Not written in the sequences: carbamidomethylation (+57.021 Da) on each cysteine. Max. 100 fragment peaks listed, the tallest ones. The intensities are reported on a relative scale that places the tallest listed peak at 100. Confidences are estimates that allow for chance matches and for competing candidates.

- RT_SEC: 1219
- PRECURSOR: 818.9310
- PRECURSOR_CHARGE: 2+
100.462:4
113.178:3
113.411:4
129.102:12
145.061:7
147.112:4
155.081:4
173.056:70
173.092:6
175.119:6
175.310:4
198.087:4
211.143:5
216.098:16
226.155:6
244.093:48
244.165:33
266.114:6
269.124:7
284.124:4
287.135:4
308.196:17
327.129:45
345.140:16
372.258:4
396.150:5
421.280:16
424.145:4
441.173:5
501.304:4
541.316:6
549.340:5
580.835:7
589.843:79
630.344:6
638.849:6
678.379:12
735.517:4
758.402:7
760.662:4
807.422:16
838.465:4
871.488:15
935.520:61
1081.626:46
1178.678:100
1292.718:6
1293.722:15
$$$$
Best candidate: [Carbamyl]-EATNPPIIQEEKPK (prob. 90%)
Modifications: carbamylation on the N-terminus; Molecular formula: C71H117N19O25; Monoisotopic mass: 1635.8468 Da; Error: +0.4 ppm; Bond coverage: 12 of 13; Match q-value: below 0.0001; Species: Mus musculus
Fragment assignments: 129.10 -> y1-H2O, 145.06 -> a1, 147.11 -> y1, 155.08 -> AT-H2O internal, 173.06 -> b1, 173.09 -> AT internal, 211.14 -> PI internal, 216.10 -> a2, 226.16 -> y2-H2O, 244.09 -> b2, 244.17 -> y2, 269.12 -> ATN-H2O internal, 287.14 -> ATN internal, 308.20 -> PPI internal, 327.13 -> b3-H2O, 345.14 -> b3, 372.26 -> y3, 421.28 -> PPII internal, 441.17 -> b4-H2O, 501.30 -> y4, 541.32 -> y9++, 549.34 -> PPIIQ internal, 580.84 -> y10-H2O++, 589.84 -> y10++, 630.34 -> y5, 678.38 -> PPIIQE internal, 758.40 -> y6, 871.49 -> y7, 1081.63 -> y9, 1178.68 -> y10, 1292.72 -> y11

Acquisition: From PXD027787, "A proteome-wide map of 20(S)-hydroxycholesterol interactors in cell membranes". In terms of species, the sample is from Mus musculus. A biotinylated, photoreactive chemoproteomics probe mimicking the osteogenic oxysterol 20(S)-hydroxycholesterol was used to map its protein interactors in membranes of living mouse fibroblasts. Probe pulldowns with competition by 20(S)-hydroxycholesterol and related sterols were quantified by TMT multiplexing or label-free analysis. Experimental condition: strain: NIH3T3; material: cell lysate; extract: biotinylated 20(S)-hydroxycholesterol probe pulldown. Digestion enzyme: trypsin. Precursor fragmentation: HCD.